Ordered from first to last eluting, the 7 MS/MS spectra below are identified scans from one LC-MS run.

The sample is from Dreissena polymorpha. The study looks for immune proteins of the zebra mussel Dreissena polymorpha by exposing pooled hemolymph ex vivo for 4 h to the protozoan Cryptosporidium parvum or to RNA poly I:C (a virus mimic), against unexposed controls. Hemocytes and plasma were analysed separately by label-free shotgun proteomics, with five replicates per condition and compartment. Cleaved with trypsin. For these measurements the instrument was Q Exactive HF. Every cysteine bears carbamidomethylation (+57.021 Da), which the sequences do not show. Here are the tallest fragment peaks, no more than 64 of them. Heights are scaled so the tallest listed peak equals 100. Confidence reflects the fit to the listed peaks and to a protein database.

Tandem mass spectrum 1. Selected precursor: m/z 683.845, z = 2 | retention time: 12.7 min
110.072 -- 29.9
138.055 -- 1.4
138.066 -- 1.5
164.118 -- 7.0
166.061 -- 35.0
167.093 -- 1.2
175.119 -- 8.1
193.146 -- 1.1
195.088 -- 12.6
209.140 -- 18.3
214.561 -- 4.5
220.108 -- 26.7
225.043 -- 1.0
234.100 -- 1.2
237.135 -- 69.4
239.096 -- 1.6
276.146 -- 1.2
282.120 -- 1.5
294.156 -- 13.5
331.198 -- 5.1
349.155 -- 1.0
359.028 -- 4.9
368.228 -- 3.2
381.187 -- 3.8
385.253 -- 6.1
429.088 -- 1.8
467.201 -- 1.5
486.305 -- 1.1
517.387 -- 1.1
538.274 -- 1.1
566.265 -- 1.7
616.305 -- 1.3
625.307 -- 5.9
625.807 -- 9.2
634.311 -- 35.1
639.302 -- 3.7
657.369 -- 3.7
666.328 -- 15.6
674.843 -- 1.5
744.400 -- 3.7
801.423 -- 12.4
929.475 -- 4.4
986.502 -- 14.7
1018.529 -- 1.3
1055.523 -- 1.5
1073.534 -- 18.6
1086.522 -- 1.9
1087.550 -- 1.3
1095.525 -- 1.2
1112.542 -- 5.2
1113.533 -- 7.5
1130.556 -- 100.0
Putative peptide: VHGSGQGSGNTPIR (confidence 0.99)
Mods: none | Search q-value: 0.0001 | Source protein: Uncharacterized protein (DPMN_131114, A0A9D4H414)
Peak annotations:
- immonium H, 110.072
- int HG-CO, 167.093
- y1, 175.119
- int HG, 195.088
- a2, 209.140
- b2, 237.135
- b3-H2O, 276.146
- int HGS, 282.120
- b3, 294.156
- y3-NH3, 368.228
- b4, 381.187
- y3, 385.253
- y4, 486.305
- a6, 538.274
- b6, 566.265
- y13-H2O++, 625.307
- y13++, 634.311
- y6, 657.369
- precursor-H2O++, 674.843
- y7, 744.400
- y8, 801.423
- y9, 929.475
- y10, 986.502
- y11-H2O, 1055.523
- y11, 1073.534
- y12-H2O, 1112.542
- y12-NH3, 1113.533
- y12, 1130.556

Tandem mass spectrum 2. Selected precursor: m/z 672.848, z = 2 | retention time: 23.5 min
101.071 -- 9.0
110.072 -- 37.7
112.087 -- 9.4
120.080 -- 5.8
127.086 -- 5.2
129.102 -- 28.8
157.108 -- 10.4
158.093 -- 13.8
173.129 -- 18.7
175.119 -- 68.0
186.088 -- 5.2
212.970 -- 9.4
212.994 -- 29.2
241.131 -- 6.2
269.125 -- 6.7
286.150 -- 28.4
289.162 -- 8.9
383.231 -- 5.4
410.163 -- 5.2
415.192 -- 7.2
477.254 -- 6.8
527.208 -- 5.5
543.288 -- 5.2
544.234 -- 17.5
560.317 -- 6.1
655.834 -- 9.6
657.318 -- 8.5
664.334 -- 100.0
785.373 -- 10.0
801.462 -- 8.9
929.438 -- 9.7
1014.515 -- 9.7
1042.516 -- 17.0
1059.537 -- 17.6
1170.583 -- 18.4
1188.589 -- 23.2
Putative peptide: REEEIQGSLQR (confidence 0.99)
Mods: none | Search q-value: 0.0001
Peak annotations:
- immonium Q, 101.071
- immonium R-NH3, 112.087
- y1-H2O, 157.108
- y1-NH3, 158.093
- y1, 175.119
- int QG, 186.088
- b2-NH3, 269.125
- b2, 286.150
- b3, 415.192
- b4-NH3, 527.208
- y5-NH3, 543.288
- b4, 544.234
- y5, 560.317
- b5, 657.318
- precursor-NH3++, 664.334
- b6, 785.373
- y7, 801.462
- b8, 929.438
- a9, 1014.515
- b9, 1042.516
- y9, 1059.537
- b10, 1170.583
- y10, 1188.589

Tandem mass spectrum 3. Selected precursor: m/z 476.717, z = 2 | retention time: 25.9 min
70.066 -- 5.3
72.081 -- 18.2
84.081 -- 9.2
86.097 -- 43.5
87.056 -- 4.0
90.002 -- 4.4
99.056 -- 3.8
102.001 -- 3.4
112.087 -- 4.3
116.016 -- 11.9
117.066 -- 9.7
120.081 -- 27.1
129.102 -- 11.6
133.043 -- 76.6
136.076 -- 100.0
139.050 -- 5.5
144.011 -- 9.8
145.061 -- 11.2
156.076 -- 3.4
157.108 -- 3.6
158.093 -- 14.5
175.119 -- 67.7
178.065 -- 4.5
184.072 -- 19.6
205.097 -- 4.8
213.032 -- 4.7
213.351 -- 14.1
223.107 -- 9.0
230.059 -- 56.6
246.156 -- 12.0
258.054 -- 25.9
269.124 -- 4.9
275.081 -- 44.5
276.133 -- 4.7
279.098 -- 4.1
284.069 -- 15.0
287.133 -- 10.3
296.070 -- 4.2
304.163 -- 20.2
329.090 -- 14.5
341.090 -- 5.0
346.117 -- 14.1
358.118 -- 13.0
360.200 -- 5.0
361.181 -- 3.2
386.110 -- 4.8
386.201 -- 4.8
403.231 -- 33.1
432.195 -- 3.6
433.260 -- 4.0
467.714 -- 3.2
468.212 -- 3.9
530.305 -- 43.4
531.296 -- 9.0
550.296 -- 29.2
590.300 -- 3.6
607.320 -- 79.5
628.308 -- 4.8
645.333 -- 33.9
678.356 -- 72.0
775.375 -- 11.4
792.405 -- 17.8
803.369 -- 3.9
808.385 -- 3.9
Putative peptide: CNAGFVER (confidence 0.99)
Mods: only the fixed ones | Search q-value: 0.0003 | Source protein: Sushi domain-containing protein (DPMN_150157, A0A9D4FFV8)
Peak annotations:
- immonium V, 72.081
- immonium N, 87.056
- immonium R-NH3, 112.087
- immonium F, 120.081
- a1, 133.043
- y1-H2O, 157.108
- y1-NH3, 158.093
- y1, 175.119
- int GF, 205.097
- b2-NH3, 258.054
- b2, 275.081
- int AGF, 276.133
- y2-NH3, 287.133
- y2, 304.163
- b3-NH3, 329.090
- b3, 346.117
- b4-NH3, 386.110
- y3-NH3, 386.201
- y3, 403.231
- precursor-H2O++, 467.714
- y4, 550.296
- y5-NH3, 590.300
- y5, 607.320
- y6, 678.356
- y7-NH3, 775.375
- y7, 792.405

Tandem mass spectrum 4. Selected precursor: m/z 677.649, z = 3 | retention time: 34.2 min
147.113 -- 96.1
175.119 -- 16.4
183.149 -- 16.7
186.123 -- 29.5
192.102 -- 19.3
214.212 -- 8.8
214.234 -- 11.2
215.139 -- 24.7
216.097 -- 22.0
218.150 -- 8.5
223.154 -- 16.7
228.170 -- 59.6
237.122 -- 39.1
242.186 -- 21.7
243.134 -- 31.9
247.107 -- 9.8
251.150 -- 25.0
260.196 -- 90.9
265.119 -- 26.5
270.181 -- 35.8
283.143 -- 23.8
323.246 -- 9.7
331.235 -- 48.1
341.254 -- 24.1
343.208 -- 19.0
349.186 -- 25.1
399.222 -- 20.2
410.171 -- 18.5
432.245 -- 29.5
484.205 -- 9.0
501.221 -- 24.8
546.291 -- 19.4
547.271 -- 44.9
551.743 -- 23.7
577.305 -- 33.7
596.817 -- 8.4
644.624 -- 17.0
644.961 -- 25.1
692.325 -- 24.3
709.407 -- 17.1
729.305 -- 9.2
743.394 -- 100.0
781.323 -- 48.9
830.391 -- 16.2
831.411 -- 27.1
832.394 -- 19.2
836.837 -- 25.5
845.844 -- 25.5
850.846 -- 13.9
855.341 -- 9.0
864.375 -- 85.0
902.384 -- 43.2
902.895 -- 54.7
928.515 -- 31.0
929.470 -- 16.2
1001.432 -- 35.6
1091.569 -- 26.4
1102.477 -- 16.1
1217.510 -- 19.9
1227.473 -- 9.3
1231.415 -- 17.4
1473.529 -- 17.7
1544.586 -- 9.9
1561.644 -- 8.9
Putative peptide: VKLESQEDTHGDDMDALK (confidence 0.99)
Mods: none | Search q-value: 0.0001 | Source protein: Superoxide dismutase copper/zinc binding domain-containing protein (DPMN_117744, A0A9D4JL19)
Peak annotations:
- y1, 147.113
- int LE-CO, 215.139
- int SQ, 216.097
- b2, 228.170
- y2-H2O, 242.186
- int LE, 243.134
- y2, 260.196
- b3-H2O, 323.246
- y3, 331.235
- b3, 341.254
- y9++, 501.221
- y10++, 551.743
- y5, 577.305
- y17+++, 644.624
- y17+++ isotope, 644.961
- y6, 692.325
- y14++, 781.323
- y15-H2O++, 836.837
- y15++, 845.844
- b15++, 850.846
- y8, 864.375
- y16++, 902.384
- y9, 1001.432
- y10, 1102.477
- y11, 1217.510
- y14, 1561.644

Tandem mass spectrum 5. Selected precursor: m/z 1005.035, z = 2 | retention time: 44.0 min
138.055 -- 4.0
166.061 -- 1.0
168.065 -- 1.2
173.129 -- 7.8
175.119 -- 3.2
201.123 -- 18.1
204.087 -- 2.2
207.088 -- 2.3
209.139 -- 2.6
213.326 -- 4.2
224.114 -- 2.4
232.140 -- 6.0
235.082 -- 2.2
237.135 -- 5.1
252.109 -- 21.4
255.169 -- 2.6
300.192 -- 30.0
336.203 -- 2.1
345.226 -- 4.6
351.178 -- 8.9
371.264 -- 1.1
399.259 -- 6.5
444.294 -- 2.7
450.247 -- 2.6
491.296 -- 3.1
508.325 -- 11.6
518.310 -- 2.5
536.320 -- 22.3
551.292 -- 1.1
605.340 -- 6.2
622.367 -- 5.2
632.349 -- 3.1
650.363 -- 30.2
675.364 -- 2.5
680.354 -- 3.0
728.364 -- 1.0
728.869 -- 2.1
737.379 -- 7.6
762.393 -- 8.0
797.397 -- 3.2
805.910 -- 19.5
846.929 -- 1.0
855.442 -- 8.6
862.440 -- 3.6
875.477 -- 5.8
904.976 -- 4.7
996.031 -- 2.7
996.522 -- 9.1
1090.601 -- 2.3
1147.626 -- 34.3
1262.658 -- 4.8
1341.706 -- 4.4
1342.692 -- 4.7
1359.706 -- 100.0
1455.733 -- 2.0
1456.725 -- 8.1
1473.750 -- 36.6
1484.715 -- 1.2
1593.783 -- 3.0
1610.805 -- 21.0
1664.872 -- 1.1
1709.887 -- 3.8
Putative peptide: SIVVHNPDGSKLSCAVIGR (confidence 0.99)
Mods: only the fixed ones | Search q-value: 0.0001 | Source protein: Superoxide dismutase copper/zinc binding domain-containing protein (DPMN_117744, A0A9D4JL19)
Peak annotations:
- a2, 173.129
- y1, 175.119
- b2, 201.123
- int VH-CO, 209.139
- int HN-CO, 224.114
- y2, 232.140
- int VH, 237.135
- int HN, 252.109
- b3, 300.192
- int VVH, 336.203
- y3, 345.226
- int VHN, 351.178
- a4, 371.264
- b4, 399.259
- y4, 444.294
- int VVHN, 450.247
- a5, 508.325
- b5-H2O, 518.310
- b5, 536.320
- a6, 622.367
- b6-H2O, 632.349
- b6, 650.363
- y6, 675.364
- y13++, 680.354
- y14-H2O++, 728.364
- y14-NH3++, 728.869
- y14++, 737.379
- y7, 762.393
- y15-NH3++, 797.397
- y15++, 805.910
- y16-NH3++, 846.929
- y16++, 855.442
- b8, 862.440
- y8, 875.477
- y17++, 904.976
- precursor-H2O++, 996.031
- precursor-NH3++, 996.522
- y10, 1090.601
- y11, 1147.626
- y12, 1262.658
- y13-H2O, 1341.706
- y13-NH3, 1342.692
- y13, 1359.706
- y14-H2O, 1455.733
- y14-NH3, 1456.725
- y14, 1473.750
- y15-NH3, 1593.783
- y15, 1610.805
- y16, 1709.887

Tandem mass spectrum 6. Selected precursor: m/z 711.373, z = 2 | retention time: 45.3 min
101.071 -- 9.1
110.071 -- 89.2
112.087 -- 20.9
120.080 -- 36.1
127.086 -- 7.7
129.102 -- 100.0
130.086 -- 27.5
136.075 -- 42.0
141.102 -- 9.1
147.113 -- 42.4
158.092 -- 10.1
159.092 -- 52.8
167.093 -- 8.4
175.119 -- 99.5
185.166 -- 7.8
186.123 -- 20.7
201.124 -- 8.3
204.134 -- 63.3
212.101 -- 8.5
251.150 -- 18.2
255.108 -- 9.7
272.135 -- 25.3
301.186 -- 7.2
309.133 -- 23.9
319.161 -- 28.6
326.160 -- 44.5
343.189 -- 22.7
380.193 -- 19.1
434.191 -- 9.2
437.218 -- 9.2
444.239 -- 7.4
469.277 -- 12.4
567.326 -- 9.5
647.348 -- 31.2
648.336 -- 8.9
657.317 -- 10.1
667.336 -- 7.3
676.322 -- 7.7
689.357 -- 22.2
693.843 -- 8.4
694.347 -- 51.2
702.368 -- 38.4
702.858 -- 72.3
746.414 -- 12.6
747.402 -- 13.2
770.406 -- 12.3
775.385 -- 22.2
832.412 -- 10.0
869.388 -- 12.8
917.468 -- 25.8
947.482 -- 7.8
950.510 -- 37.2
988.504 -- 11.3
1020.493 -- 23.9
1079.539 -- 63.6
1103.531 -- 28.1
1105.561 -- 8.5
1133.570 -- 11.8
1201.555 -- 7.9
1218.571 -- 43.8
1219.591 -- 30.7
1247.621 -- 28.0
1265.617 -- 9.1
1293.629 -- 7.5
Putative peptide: WREGFVGTSLNR (confidence 0.90)
Mods: none | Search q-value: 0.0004 | Source protein: Secreted protein (DPMN_123999, A0A9D4GVC5)
Peak annotations:
- immonium R-NH3, 112.087
- immonium F, 120.080
- y1-NH3, 158.092
- immonium W, 159.092
- y1, 175.119
- int SL, 201.124
- y2-NH3, 272.135
- b2-NH3, 326.160
- b2, 343.189
- a3, 444.239
- y6, 647.348
- b5, 676.322
- precursor-H2O++, 702.368
- precursor-NH3++, 702.858
- y7, 746.414
- b6, 775.385
- b7, 832.412
- y9, 950.510
- b9, 1020.493
- y10, 1079.539
- b10, 1133.570
- b11, 1247.621
Probable co-eluting peptide: RIEEELFADDGK [z=2] - y1 147.113, y2 204.134, y3 319.161, y4 434.191, b5 657.317, b6 770.406, b7 917.468, b9 1103.531, b10 1218.571

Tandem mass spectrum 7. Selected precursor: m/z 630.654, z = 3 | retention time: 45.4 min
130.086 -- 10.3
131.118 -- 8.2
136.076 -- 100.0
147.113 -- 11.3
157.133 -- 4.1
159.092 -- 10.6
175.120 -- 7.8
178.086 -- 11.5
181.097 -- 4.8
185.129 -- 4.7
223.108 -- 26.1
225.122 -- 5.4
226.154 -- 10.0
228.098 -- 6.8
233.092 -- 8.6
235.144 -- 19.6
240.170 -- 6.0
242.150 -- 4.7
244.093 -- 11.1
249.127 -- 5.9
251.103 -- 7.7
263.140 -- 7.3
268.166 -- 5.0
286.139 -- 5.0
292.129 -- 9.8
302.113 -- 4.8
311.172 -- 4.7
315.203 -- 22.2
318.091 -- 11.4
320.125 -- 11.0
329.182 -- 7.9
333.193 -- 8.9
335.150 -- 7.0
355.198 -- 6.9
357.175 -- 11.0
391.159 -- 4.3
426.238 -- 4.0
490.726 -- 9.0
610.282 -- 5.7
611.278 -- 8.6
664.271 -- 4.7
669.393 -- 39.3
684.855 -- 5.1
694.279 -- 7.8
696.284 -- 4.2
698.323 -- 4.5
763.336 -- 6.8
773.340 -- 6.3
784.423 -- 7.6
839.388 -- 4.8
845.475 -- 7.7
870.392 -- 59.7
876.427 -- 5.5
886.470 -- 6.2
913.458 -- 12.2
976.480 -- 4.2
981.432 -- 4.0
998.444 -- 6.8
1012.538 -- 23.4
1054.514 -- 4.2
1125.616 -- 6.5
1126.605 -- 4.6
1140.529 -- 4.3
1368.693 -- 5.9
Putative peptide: YSSAIGDAIVEDPKEPAK (confidence 0.99)
Mods: none | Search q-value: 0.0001 | Source protein: Apolipoprotein D (DPMN_046107, A0A9D4D684)
Peak annotations:
- y1-NH3, 130.086
- immonium Y, 136.076
- y1, 147.113
- int AI-CO, 157.133
- int AI, 185.129
- a2, 223.108
- int PK, 226.154
- b2-H2O, 233.092
- int AIG, 242.150
- int GDA, 244.093
- b2, 251.103
- int IGD, 286.139
- y3, 315.203
- b3-H2O, 320.125
- int SAIG, 329.182
- int PKE, 355.198
- int AIGD, 357.175
- b4-H2O, 391.159
- y4-H2O, 426.238
- y6, 669.393
- y13++, 684.855
- y7, 784.423
- y8, 913.458
- y9, 1012.538
- y10, 1125.616
- y13, 1368.693